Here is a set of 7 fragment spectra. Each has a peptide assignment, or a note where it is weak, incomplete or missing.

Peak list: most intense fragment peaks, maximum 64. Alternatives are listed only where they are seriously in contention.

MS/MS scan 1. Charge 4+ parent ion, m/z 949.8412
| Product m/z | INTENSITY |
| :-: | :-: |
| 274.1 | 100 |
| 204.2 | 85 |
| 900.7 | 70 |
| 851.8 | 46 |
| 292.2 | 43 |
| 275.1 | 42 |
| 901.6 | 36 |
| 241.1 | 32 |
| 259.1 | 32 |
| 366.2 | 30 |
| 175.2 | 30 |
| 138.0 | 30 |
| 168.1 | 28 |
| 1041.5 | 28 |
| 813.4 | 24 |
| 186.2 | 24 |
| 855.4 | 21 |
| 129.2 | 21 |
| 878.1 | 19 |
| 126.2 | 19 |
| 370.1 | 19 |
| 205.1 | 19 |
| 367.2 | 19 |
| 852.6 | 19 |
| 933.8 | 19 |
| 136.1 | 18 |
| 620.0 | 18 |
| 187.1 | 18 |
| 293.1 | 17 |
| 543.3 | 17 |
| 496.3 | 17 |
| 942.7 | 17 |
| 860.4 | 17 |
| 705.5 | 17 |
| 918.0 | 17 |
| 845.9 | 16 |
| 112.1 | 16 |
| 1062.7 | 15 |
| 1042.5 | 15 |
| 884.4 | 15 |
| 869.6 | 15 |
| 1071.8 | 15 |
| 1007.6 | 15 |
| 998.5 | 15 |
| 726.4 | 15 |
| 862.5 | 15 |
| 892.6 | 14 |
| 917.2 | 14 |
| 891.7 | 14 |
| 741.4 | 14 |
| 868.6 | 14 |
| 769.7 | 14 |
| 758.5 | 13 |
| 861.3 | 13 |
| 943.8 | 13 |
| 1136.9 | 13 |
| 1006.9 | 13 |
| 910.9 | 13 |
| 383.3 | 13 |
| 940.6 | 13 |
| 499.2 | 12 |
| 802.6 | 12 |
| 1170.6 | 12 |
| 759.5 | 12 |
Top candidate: GHDGEDDEGEEEEEEEEEEEEAS(+79.97)TEYGHQAHR
Reliability: moderate, 65%
Close rivals: GHDGEDDEGEEEEEEEEEEEEAST(+79.97)EYGHQAHR (very low, 30%)
Localization is not certain.
Protein: Sarcoplasmic reticulum histidine-rich calcium-binding protein (HRC, P23327) | Organism: Homo sapiens | Measured neutral mass: 3795.336 Da
Ions assigned (top candidate):
m/z 136.1: imm Y
m/z 175.2: y1
m/z 292.2: b3-H2O
m/z 366.2: y3-NH3
m/z 383.3: y3
m/z 496.3: b5
m/z 620.0: y11-H3PO4 2+
m/z 705.5: y6
m/z 726.4: b7
m/z 855.4: b8
m/z 862.5: y14 2+
m/z 868.6: y7
m/z 878.1: y15-H3PO4 2+
m/z 942.7: y16-H3PO4 2+
m/z 1041.5: b10
m/z 1042.5: b10 isotope
m/z 1071.8: y18-H3PO4 2+
m/z 1170.6: b11

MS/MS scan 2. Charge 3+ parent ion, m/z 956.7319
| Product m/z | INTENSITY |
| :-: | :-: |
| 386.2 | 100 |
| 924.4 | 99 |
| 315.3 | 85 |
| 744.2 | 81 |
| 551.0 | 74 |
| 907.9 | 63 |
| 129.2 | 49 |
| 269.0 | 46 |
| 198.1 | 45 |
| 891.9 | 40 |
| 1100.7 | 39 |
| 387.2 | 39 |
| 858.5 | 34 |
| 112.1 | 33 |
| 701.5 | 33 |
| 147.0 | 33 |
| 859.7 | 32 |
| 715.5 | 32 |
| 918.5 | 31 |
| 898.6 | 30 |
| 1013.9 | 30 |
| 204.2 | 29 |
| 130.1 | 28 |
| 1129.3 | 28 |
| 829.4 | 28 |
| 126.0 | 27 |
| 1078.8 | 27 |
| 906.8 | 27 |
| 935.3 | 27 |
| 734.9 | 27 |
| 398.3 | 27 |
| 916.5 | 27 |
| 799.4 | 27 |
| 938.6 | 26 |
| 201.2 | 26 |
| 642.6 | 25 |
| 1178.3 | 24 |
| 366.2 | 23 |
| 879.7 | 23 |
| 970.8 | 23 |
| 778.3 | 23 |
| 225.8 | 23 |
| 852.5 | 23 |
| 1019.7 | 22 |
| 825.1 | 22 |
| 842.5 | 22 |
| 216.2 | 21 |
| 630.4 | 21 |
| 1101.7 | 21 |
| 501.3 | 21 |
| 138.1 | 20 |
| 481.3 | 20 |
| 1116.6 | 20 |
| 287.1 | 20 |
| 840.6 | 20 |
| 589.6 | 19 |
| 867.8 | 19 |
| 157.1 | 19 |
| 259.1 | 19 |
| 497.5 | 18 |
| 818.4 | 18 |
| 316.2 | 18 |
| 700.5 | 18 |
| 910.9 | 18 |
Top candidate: AGSAETESATKAS(+79.97)TDNS(+79.97)PSSKAEDAPAK
Reliability: very low, 25%
Close rivals: AGSAETES(+79.97)ATKASTDNS(+79.97)PSSKAEDAPAK (very low, 20%); AGSAETESAT(+79.97)KASTDNS(+79.97)PSSKAEDAPAK (very low, 20%); AGSAET(+79.97)ESATKASTDNS(+79.97)PSSKAEDAPAK (very low, 10%)
Localization is not certain.
Measured neutral mass: 2867.174 Da
Ions assigned (top candidate):
m/z 129.2: b2 or y1-H2O
m/z 147.0: y1
m/z 198.1: b3-H2O
m/z 201.2: y2-NH3
m/z 216.2: b3
m/z 287.1: b4
m/z 315.3: y3
m/z 386.2: y4
m/z 398.3: b5-H2O
m/z 501.3: y5
m/z 551.0: y11 2+
m/z 630.4: y6
m/z 642.6: y13-H3PO4 2+
m/z 701.5: y7
m/z 744.2: b15 2+
m/z 799.4: y15 2+
m/z 829.4: y8
m/z 916.5: y9
m/z 918.5: y17 2+
m/z 924.4: parent-H3PO4 3+
m/z 1019.7: y20-H3PO4 2+
m/z 1100.7: y11
m/z 1101.7: y11 isotope
m/z 1178.3: y23-H3PO4 2+

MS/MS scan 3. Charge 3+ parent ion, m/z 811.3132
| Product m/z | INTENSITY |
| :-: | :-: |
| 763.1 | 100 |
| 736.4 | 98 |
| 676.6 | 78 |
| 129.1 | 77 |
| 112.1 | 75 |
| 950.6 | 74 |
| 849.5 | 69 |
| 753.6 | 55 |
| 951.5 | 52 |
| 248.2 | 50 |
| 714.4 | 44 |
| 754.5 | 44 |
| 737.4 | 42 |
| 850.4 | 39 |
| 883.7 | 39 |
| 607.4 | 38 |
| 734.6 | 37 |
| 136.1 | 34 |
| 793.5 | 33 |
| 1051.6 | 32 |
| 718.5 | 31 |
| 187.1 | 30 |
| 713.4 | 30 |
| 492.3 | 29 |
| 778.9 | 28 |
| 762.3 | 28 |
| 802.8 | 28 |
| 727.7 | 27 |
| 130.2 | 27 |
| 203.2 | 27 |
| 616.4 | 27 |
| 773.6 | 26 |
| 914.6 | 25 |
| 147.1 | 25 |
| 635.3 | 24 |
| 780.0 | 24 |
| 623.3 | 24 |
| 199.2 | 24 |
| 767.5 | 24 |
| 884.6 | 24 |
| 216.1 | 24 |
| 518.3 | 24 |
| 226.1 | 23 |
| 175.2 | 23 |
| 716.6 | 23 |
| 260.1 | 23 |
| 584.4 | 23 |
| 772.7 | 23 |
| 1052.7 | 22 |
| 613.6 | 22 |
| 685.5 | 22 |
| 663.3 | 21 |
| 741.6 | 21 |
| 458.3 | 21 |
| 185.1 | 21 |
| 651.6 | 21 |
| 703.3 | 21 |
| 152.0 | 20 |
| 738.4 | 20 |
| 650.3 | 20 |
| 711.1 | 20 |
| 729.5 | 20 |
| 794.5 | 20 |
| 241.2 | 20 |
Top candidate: SDGVKESS(+79.97)ES(+79.97)TNTTIEDEDTK
Reliability: very low, 30%
Close rivals: SDGVKESS(+79.97)EST(+79.97)NTTIEDEDTK (very low, 20%); SDGVKESSES(+79.97)T(+79.97)NTTIEDEDTK (very low, 15%); SDGVKES(+79.97)SES(+79.97)TNTTIEDEDTK (very low, 5%)
Localization is not certain.
Measured neutral mass: 2430.918 Da
Ions assigned (top candidate):
m/z 129.1: y1-H2O
m/z 147.1: y1
m/z 175.2: a2
m/z 185.1: b2-H2O
m/z 203.2: b2
m/z 248.2: y2
m/z 260.1: b3
m/z 492.3: y4
m/z 607.4: y5
m/z 616.4: b6
m/z 685.5: b7-H2O
m/z 703.3: b7
m/z 736.4: y6
m/z 737.4: y6 isotope
m/z 778.9: parent-H3PO4 3+
m/z 849.5: y7
m/z 850.4: y7 isotope
m/z 950.6: y8
m/z 951.5: y8 isotope
m/z 1051.6: y9
m/z 1052.7: y9 isotope

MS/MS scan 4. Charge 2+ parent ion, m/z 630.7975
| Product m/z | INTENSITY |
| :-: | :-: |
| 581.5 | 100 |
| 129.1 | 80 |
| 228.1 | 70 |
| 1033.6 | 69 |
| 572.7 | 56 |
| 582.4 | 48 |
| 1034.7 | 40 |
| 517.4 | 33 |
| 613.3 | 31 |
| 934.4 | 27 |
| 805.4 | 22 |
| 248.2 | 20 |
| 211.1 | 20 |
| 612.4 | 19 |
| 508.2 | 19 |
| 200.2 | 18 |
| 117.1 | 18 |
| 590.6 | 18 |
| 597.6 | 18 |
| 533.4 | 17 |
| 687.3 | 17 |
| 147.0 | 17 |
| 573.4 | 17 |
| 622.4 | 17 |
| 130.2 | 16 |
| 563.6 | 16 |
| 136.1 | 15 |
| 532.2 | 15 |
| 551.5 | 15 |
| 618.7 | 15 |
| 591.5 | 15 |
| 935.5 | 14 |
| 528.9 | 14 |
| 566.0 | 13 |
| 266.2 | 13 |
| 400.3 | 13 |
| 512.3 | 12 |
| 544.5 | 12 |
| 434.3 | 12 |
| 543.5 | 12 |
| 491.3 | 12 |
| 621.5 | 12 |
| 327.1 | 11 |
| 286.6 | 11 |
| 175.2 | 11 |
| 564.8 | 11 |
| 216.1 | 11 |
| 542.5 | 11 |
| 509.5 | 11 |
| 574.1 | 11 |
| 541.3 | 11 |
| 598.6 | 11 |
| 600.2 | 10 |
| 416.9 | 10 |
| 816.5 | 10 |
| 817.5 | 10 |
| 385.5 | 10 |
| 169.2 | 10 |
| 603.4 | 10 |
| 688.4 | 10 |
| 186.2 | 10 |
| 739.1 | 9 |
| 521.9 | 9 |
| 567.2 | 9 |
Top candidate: VQVEY(+79.97)KGETK
Reliability: high, 85%
Close rivals: VQVEYKGET(+79.97)K (very low, 10%)
Localization is not certain.
Explained intensity: 43% | Measured neutral mass: 1259.580 Da
Ions assigned (top candidate):
m/z 129.1: y1-H2O
m/z 147.0: y1
m/z 200.2: a2
m/z 211.1: b2-NH3
m/z 228.1: b2
m/z 248.2: y2
m/z 327.1: b3
m/z 434.3: y4
m/z 517.4: y8 2+
m/z 581.5: y9 2+
m/z 805.4: y6
m/z 934.4: y7
m/z 935.5: y7 isotope
m/z 1033.6: y8
m/z 1034.7: y8 isotope

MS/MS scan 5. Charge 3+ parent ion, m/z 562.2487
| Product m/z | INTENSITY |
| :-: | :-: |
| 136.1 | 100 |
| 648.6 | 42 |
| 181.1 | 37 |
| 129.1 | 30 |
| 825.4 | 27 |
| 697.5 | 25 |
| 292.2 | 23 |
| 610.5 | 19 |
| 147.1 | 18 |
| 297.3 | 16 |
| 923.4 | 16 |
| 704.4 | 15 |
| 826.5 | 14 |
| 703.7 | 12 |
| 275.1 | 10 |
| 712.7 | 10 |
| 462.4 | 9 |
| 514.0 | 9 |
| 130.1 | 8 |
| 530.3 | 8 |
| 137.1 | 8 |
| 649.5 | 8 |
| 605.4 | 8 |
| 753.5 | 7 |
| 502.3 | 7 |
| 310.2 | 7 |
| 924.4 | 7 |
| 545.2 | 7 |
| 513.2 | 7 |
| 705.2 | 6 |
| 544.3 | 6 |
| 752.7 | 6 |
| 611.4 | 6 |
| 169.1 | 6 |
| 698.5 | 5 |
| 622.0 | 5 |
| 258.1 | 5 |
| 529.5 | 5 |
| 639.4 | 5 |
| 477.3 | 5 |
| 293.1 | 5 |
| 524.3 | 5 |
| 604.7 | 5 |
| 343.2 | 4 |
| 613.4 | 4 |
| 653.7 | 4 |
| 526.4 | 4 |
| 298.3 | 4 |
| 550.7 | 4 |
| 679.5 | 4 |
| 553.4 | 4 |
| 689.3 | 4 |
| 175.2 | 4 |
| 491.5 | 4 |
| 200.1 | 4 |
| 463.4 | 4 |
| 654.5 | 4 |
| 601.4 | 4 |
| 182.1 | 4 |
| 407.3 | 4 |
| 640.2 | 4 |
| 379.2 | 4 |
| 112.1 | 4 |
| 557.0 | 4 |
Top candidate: YQSSPAKPDS(+79.97)SFYK
Reliability: high, 90%
Close rivals: YQSSPAKPDSS(+79.97)FYK (very low, 10%)
Localization is not certain.
Explained intensity: 55% | Protein: Band 3 anion transport protein (SLC4A1, P02730) | Organism: Homo sapiens | Measured neutral mass: 1683.724 Da
Ions assigned (top candidate):
m/z 129.1: y1-H2O
m/z 136.1: imm Y
m/z 147.1: y1
m/z 275.1: b2-NH3
m/z 292.2: b2
m/z 310.2: y2
m/z 379.2: b3
m/z 462.4: y7 2+
m/z 477.3: y8-H3PO4 2+
m/z 544.3: y4
m/z 610.5: y10 2+
m/z 613.4: y5-H3PO4
m/z 639.4: b12-H3PO4 2+
m/z 648.6: y12-H3PO4 2+
m/z 697.5: y12 2+
m/z 712.7: y13-H3PO4 2+
m/z 825.4: y7-H3PO4
m/z 923.4: y7
m/z 924.4: y7 isotope

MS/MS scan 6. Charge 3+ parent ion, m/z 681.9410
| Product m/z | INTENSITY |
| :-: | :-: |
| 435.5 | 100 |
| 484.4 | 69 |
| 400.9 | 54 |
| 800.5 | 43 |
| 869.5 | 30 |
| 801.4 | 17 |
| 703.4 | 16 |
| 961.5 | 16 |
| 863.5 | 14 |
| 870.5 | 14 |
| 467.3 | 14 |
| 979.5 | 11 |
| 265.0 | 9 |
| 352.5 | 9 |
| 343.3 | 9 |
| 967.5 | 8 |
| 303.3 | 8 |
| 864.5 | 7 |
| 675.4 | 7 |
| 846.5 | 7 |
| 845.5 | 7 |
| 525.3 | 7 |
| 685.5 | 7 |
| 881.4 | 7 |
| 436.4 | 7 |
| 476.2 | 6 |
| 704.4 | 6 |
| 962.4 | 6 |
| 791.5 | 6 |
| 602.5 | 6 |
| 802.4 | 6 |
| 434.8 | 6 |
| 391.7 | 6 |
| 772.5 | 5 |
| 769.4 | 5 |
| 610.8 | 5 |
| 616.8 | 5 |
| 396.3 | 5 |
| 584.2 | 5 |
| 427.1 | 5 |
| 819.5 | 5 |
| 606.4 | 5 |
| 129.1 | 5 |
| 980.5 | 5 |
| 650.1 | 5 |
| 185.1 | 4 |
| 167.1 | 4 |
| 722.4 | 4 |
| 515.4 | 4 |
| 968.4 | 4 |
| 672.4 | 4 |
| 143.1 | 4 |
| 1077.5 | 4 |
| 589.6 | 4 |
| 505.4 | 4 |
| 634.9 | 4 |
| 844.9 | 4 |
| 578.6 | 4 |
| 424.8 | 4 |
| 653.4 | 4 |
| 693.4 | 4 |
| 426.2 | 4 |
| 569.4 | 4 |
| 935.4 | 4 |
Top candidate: TSSKES(+79.97)S(+79.97)PIPS(+79.97)PTSDRK
Reliability: low, 50%
Close rivals: T(+79.97)S(+79.97)SKESSPIPS(+79.97)PTSDRK (very low, 10%); TS(+79.97)S(+79.97)KESSPIPS(+79.97)PTSDRK (very low, 10%); T(+79.97)SS(+79.97)KESSPIPS(+79.97)PTSDRK (very low, 10%)
Localization is not certain.
Measured neutral mass: 2042.801 Da
Ions assigned (top candidate):
m/z 303.3: y2
m/z 352.5: y6 2+
m/z 435.5: y8-H3PO4 2+
m/z 484.4: y8 2+
m/z 505.4: y4
m/z 602.5: b6-H3PO4
m/z 606.4: y5
m/z 685.5: y6-H2O
m/z 703.4: y6
m/z 704.4: y6 isotope
m/z 769.4: b7-H3PO4
m/z 772.5: y7-H3PO4
m/z 869.5: y8-H3PO4
m/z 967.5: y8
m/z 968.4: y8 isotope
m/z 979.5: b9-H3PO4
m/z 980.5: b9-H3PO4 isotope
m/z 1077.5: b9

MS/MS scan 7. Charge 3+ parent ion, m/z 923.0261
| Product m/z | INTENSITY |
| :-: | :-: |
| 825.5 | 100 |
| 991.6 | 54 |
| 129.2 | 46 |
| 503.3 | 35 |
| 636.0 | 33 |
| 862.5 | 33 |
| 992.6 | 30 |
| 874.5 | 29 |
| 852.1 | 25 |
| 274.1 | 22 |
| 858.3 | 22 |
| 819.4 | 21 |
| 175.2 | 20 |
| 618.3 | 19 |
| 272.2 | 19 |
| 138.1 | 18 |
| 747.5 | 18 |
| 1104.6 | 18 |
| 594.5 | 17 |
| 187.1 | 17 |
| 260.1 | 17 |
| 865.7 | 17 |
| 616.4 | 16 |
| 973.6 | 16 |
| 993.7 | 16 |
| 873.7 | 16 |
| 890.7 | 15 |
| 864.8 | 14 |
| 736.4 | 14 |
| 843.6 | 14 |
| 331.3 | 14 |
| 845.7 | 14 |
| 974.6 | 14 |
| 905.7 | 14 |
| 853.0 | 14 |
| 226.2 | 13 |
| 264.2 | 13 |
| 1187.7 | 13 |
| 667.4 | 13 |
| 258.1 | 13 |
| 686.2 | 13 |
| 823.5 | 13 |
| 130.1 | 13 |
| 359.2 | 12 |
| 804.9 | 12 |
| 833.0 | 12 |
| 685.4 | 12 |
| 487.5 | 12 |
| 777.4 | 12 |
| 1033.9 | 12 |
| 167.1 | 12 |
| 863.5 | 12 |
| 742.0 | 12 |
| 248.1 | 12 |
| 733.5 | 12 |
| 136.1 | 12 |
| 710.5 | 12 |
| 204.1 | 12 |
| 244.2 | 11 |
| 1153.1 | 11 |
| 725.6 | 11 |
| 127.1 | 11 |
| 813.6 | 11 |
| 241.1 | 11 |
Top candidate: SDGVKES(+79.97)S(+79.97)ES(+79.97)TNTTIEDEDTKVR
Reliability: very low, 15%
Close rivals: SDGVKES(+79.97)S(+79.97)ESTNTT(+79.97)IEDEDTKVR (very low, 15%); SDGVKES(+79.97)S(+79.97)EST(+79.97)NTTIEDEDTKVR (very low, 10%); SDGVKES(+79.97)SES(+79.97)TNTT(+79.97)IEDEDTKVR (very low, 5%)
Localization is not certain.
Measured neutral mass: 2766.056 Da
Ions assigned (top candidate):
m/z 175.2: y1
m/z 244.2: b5 2+
m/z 260.1: b3
m/z 274.1: y2
m/z 359.2: b4
m/z 503.3: y4
m/z 616.4: b6
m/z 618.3: y5
m/z 747.5: y6
m/z 862.5: y7
m/z 863.5: y7 isotope
m/z 890.7: parent-H3PO4 3+
m/z 973.6: y8-H2O
m/z 991.6: y8
m/z 992.6: y8 isotope
m/z 1104.6: y9
m/z 1187.7: y10-H2O

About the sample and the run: Species: Homo sapiens. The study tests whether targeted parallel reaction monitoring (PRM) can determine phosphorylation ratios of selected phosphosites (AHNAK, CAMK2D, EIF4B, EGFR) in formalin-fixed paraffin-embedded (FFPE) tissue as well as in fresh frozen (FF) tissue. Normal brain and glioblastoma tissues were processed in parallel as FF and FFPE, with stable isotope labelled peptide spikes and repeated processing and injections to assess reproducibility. For these measurements the instrument was Orbitrap Fusion Lumos. Expect fragment mass errors of up to 0.5 m/z.